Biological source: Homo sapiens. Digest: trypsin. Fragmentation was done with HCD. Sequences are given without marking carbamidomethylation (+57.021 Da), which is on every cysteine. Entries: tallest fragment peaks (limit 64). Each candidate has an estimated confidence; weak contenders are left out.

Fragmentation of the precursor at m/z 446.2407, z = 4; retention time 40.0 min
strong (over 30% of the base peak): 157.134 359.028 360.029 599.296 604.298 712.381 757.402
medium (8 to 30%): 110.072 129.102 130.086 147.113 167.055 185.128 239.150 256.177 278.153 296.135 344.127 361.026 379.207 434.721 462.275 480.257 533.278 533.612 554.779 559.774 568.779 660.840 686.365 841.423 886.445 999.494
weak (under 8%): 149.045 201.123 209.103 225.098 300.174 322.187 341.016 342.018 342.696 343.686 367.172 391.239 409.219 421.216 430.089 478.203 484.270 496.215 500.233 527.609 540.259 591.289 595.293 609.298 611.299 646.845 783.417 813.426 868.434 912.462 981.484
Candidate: AIVRPMDIQ(+0.98)ASHALMK
Confidence: 99%
Other candidates: nothing close
Mods: deamidation on Q9
Formula: C77H132N22O22S2
Calculated monoisotopic mass: 1780.9328 Da
Precursor error: +0.5 ppm
Source protein: Gastrin-releasing peptide receptor (GRPR, P30550)
Protein positions: 141-156
Order taken from the database: A1-I2, V3-D7, S11-H12
Ion assignments: 147.113 [y1] | 278.153 [y2] | 391.239 [y3] | 462.275 [y4] | 686.365 [y6] | 343.686 [y6^2+] | 757.402 [y7] | 379.207 [y7^2+] | 886.445 [y8] | 533.278 [y14^3+] | 185.128 [b2] | 783.417 [b7] | 660.840 [b12^2+] | 129.102 [y1-18] | 130.086 [y1-17] | 868.434 [y8-18] | 434.721 [y8-18^2+] | 157.134 [a2] | 296.135 [int. ASH] | 322.187 [int. HAL] | 344.127 [int. PMD] | 367.172 [int. ASHA] | 409.219 [int. SHAL] | 484.270 [int. VRPM] | 110.072 [immonium H] | 533.612 [y14^3+ isotope]